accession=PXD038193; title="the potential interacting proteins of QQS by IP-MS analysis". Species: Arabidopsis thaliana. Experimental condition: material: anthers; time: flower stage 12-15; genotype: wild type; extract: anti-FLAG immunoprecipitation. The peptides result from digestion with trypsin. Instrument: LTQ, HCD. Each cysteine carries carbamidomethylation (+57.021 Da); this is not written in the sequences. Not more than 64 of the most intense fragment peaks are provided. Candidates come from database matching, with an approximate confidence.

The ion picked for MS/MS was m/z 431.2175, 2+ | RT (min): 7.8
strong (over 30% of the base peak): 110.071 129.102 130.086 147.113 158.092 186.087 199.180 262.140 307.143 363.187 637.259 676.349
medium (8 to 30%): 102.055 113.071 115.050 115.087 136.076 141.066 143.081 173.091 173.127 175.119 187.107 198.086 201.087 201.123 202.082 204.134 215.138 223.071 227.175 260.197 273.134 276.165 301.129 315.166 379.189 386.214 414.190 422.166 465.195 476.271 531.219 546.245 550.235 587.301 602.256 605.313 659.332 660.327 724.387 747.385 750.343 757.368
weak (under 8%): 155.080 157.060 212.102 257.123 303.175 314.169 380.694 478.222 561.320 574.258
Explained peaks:
| m/z | ion |
|---|---|
| 147.113 | y1 +K |
| 262.140 | y2 +D |
| 363.187 | y3 +T |
| 476.271 | y4 +I |
| 605.313 | y5 +E |
| 676.349 | y6 +A |
| 747.385 | y7 +A |
| 186.087 | b2 +NA |
| 257.123 | b3 +A |
| 129.102 | y1-H2O |
| 130.086 | y1-NH3 |
| 587.301 | y5-H2O |
| 158.092 | a2 |
| 314.169 | internal AEI |
| 102.055 | imm E |
Peptide: NAAEITDK
Assignment confidence: 0.99
Other candidates: none
Calculated monoisotopic mass: 860.4240 Da; Mass error: -4.1 ppm; Share of listed intensity explained: 43%; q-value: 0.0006; Measured neutral mass: 860.420 Da; Specificity: one end was not made by the enzyme; Stretches of unproven order: none